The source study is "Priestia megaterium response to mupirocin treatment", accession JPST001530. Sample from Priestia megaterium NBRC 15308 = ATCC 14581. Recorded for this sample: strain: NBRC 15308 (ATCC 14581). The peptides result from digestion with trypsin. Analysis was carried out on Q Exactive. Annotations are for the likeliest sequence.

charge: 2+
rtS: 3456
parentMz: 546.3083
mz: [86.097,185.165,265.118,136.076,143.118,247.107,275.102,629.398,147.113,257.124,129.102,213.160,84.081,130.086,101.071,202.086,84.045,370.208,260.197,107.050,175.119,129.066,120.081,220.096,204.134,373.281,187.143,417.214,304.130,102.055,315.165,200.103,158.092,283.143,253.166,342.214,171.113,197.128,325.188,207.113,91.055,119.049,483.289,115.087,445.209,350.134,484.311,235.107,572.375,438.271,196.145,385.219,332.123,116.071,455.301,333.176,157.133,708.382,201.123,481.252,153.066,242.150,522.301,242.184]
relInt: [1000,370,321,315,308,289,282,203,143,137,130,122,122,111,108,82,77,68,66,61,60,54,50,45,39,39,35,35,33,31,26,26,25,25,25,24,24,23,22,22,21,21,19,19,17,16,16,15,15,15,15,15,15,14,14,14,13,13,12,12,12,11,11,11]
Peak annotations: 147.113 is y1 | 260.197 is y2 | 373.281 is y3 | 572.375 is y5 | 629.398 is y6 | 350.134 is b3 | 129.102 is y1-H2O | 130.086 is y1-NH3 | 242.184 is y2-H2O | 484.311 is y4-NH3 | 275.102 is b2-H2O | 332.123 is b3-H2O | 445.209 is b4-H2O | 102.055 is a1 | 265.118 is a2 | 129.066 is internal-GA | 143.118 is internal-GI-CO | 171.113 is internal-GI | 200.103 is internal-AQ | 242.150 is internal-QI | 257.124 is internal-GAQ | 370.208 is internal-IGAQ | 84.045 is immonium E-H2O | 84.081 is immonium K-NH3 | 86.097 is immonium L/I | 101.071 is immonium Q | 136.076 is immonium Y
Interpretation: EYGIGAQILK
Match probability: 99%
Runners-up: none in contention
Calculated mass: 1090.6023 Da; Explained intensity: 69%; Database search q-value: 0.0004; Protein: Riboflavin biosynthesis protein RibBA (ribA, A0A0B6AJV5); Measured neutral mass: 1090.602 Da